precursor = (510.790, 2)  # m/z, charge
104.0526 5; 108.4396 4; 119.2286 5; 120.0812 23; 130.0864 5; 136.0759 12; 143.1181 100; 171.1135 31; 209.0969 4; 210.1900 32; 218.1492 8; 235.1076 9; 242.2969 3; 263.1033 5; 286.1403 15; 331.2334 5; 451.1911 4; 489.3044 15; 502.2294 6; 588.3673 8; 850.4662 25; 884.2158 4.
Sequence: AVDFVGTIAK (99%)
Chemical formula: C47H77N11O14; Matched intensity: 76%; Backbone bonds with an ion: 6 of 9; From protein: ATP-dependent RNA helicase DbpA (dbpA, P42305); Measured neutral mass: 1019.565 Da; Order taken from the database: A1-V2, G6-T7, A9-K10
Peak annotations: y2 +AK at 218.1492, y3 +I at 331.2334, y5 +GT at 489.3044, y6 +V at 588.3673, y8 +DF at 850.4662, b2 +AV at 171.1135, b3 +D at 286.1403, y1-NH3 at 130.0864, a2 at 143.1181, internal-DF-CO at 235.1076, internal-DF at 263.1033, Imm-F at 120.0812

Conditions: Sample species: Bacillus subtilis subsp. subtilis str. 168. Sample conditions: strain: 168. Proteins were digested with trypsin. Acquired on Q Exactive.